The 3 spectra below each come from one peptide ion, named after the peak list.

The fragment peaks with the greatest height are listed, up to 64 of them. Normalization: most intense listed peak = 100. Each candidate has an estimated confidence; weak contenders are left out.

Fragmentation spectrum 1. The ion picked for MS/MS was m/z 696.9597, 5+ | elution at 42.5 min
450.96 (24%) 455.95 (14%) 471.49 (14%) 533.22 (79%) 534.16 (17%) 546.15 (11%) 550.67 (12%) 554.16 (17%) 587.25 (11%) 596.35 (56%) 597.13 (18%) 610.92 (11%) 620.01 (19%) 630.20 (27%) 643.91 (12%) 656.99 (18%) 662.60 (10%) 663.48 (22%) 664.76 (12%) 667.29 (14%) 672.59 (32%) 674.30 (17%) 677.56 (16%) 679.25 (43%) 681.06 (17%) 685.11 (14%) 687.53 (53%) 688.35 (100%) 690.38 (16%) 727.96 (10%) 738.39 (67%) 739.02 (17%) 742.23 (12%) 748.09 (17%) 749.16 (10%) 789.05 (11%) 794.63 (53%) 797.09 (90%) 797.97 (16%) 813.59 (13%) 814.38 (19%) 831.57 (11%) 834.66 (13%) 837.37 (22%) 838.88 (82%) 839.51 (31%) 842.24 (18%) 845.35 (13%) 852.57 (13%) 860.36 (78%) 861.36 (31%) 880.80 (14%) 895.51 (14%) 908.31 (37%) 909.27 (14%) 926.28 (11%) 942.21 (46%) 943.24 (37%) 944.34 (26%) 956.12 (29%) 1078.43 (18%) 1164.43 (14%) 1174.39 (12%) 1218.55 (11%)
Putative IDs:
- KTEEKPEEEPAPEEHKPQSLQELVSHTVVR (confidence 90%)
Stretches of unproven order: K1-E7, P10-A11, P12-E13, E14-R30
Peak annotations:
450.96 (24%)(unknown) 455.95 (14%)(unknown) 471.49 (14%)(unknown) 533.22 (79%)(unknown) 534.16 (17%)(unknown) 546.15 (11%)(unknown) 550.67 (12%)(unknown) 554.16 (17%)(unknown) 587.25 (11%)(unknown) 596.35 (56%)(unknown) 597.13 (18%)(unknown) 610.92 (11%)(unknown) 620.01 (19%)(unknown) 630.20 (27%)(unknown) 643.91 (12%)(unknown) 656.99 (18%)(unknown) 662.60 (10%)(unknown) 663.48 (22%)(unknown) 664.76 (12%)(unknown) 667.29 (14%)(unknown) 672.59 (32%)(unknown) 674.30 (17%)(unknown) 677.56 (16%)(unknown) 679.25 (43%)(unknown) 681.06 (17%)(unknown) 685.11 (14%)(unknown) 687.53 (53%)(unknown) 688.35 (100%)(unknown) 690.38 (16%)(unknown) 727.96 (10%)(unknown) 738.39 (67%)(y19+++) 739.02 (17%)(unknown) 742.23 (12%)(unknown) 748.09 (17%)(b13++) 749.16 (10%)(unknown) 789.05 (11%)(unknown) 794.63 (53%)(y21+++) 797.09 (90%)(unknown) 797.97 (16%)(unknown) 813.59 (13%)(unknown) 814.38 (19%)(unknown) 831.57 (11%)(unknown) 834.66 (13%)(unknown) 837.37 (22%)(unknown) 838.88 (82%)(unknown) 839.51 (31%)(unknown) 842.24 (18%)(b7) 845.35 (13%)(unknown) 852.57 (13%)(unknown) 860.36 (78%)(unknown) 861.36 (31%)(unknown) 880.80 (14%)(b15++ or y23+++) 895.51 (14%)(unknown) 908.31 (37%)(unknown) 909.27 (14%)(unknown) 926.28 (11%)(unknown) 942.21 (46%)(unknown) 943.24 (37%)(unknown) 944.34 (26%)(unknown) 956.12 (29%)(unknown) 1078.43 (18%)(unknown) 1164.43 (14%)(unknown) 1174.39 (12%)(unknown) 1218.55 (11%)(unknown)

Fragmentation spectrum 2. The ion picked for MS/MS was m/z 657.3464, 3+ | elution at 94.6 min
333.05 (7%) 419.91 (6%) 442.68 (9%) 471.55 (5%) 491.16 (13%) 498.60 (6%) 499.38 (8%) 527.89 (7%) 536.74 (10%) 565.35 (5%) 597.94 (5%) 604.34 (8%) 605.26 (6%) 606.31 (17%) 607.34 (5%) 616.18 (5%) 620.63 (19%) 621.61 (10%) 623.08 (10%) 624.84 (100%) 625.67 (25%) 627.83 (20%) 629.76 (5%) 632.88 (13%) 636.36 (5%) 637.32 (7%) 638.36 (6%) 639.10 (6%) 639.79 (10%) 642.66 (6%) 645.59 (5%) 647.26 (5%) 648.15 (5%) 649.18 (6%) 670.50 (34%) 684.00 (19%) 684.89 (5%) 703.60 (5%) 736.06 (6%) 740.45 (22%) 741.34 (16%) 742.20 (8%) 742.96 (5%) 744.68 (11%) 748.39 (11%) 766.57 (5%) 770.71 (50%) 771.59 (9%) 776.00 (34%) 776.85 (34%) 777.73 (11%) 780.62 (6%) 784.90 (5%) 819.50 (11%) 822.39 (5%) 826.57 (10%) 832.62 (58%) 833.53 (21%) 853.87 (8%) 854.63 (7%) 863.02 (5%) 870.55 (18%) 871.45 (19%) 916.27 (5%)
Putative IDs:
- FTFELSESLQAILASSAR (confidence 90%)
Stretches of unproven order: F1-I12, S16-R18
Peak annotations:
333.05 (7%)(y3) 419.91 (6%)(unknown) 442.68 (9%)(unknown) 471.55 (5%)(unknown) 491.16 (13%)(y5) 498.60 (6%)(unknown) 499.38 (8%)(unknown) 527.89 (7%)(unknown) 536.74 (10%)(unknown) 565.35 (5%)(unknown) 597.94 (5%)(unknown) 604.34 (8%)(y6) 605.26 (6%)(unknown) 606.31 (17%)(unknown) 607.34 (5%)(unknown) 616.18 (5%)(unknown) 620.63 (19%)(unknown) 621.61 (10%)(unknown) 623.08 (10%)(unknown) 624.84 (100%)(unknown) 625.67 (25%)(unknown) 627.83 (20%)(unknown) 629.76 (5%)(unknown) 632.88 (13%)(unknown) 636.36 (5%)(unknown) 637.32 (7%)(unknown) 638.36 (6%)(unknown) 639.10 (6%)(unknown) 639.79 (10%)(unknown) 642.66 (6%)(unknown) 645.59 (5%)(unknown) 647.26 (5%)(unknown) 648.15 (5%)(unknown) 649.18 (6%)(unknown) 670.50 (34%)(unknown) 684.00 (19%)(b12++) 684.89 (5%)(unknown) 703.60 (5%)(unknown) 736.06 (6%)(unknown) 740.45 (22%)(b13++) 741.34 (16%)(unknown) 742.20 (8%)(unknown) 742.96 (5%)(unknown) 744.68 (11%)(unknown) 748.39 (11%)(unknown) 766.57 (5%)(unknown) 770.71 (50%)(unknown) 771.59 (9%)(unknown) 776.00 (34%)(b14++) 776.85 (34%)(unknown) 777.73 (11%)(unknown) 780.62 (6%)(unknown) 784.90 (5%)(unknown) 819.50 (11%)(b15++) 822.39 (5%)(unknown) 826.57 (10%)(unknown) 832.62 (58%)(unknown) 833.53 (21%)(unknown) 853.87 (8%)(unknown) 854.63 (7%)(unknown) 863.02 (5%)(unknown) 870.55 (18%)(unknown) 871.45 (19%)(unknown) 916.27 (5%)(unknown)

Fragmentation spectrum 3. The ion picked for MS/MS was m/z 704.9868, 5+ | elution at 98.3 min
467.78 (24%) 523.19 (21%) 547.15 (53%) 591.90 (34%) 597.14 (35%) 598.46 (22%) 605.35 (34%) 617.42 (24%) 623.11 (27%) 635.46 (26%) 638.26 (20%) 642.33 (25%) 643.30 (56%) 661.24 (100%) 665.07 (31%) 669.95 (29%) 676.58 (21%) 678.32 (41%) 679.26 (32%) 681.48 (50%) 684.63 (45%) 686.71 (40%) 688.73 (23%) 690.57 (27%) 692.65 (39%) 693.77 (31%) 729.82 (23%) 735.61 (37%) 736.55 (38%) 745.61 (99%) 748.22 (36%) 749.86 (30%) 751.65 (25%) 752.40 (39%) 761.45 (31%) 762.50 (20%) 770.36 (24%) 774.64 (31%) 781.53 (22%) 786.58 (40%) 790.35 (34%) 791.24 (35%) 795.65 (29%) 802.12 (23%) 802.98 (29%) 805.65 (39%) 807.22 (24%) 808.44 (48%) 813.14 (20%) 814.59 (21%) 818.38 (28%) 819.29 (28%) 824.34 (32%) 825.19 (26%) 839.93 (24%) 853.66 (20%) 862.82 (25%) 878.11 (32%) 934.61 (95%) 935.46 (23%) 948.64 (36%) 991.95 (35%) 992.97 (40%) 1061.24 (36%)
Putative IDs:
- IIAPPERKYSVWIGGSILASLSTFQQMWITK (confidence 90%)
Stretches of unproven order: I1-S16, I17-L21, S22-F24, W28-K31
Peak annotations:
467.78 (24%)(y7++) 523.19 (21%)(unknown) 547.15 (53%)(y4) 591.90 (34%)(unknown) 597.14 (35%)(unknown) 598.46 (22%)(unknown) 605.35 (34%)(unknown) 617.42 (24%)(unknown) 623.11 (27%)(unknown) 635.46 (26%)(y10++) 638.26 (20%)(unknown) 642.33 (25%)(unknown) 643.30 (56%)(unknown) 661.24 (100%)(unknown) 665.07 (31%)(unknown) 669.95 (29%)(unknown) 676.58 (21%)(unknown) 678.32 (41%)(y5) 679.26 (32%)(unknown) 681.48 (50%)(unknown) 684.63 (45%)(unknown) 686.71 (40%)(unknown) 688.73 (23%)(unknown) 690.57 (27%)(unknown) 692.65 (39%)(unknown) 693.77 (31%)(unknown) 729.82 (23%)(unknown) 735.61 (37%)(unknown) 736.55 (38%)(unknown) 745.61 (99%)(unknown) 748.22 (36%)(unknown) 749.86 (30%)(unknown) 751.65 (25%)(b21+++) 752.40 (39%)(unknown) 761.45 (31%)(unknown) 762.50 (20%)(unknown) 770.36 (24%)(unknown) 774.64 (31%)(unknown) 781.53 (22%)(unknown) 786.58 (40%)(unknown) 790.35 (34%)(unknown) 791.24 (35%)(unknown) 795.65 (29%)(unknown) 802.12 (23%)(unknown) 802.98 (29%)(unknown) 805.65 (39%)(unknown) 807.22 (24%)(unknown) 808.44 (48%)(unknown) 813.14 (20%)(unknown) 814.59 (21%)(unknown) 818.38 (28%)(unknown) 819.29 (28%)(unknown) 824.34 (32%)(unknown) 825.19 (26%)(unknown) 839.93 (24%)(unknown) 853.66 (20%)(unknown) 862.82 (25%)(unknown) 878.11 (32%)(b16++) 934.61 (95%)(b17++ or y7) 935.46 (23%)(unknown) 948.64 (36%)(unknown) 991.95 (35%)(unknown) 992.97 (40%)(unknown) 1061.24 (36%)(unknown)

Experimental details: Peptides were generated by digestion with trypsin. MS/MS fragmentation: CID. Fragment m/z values are accurate only to about 0.5.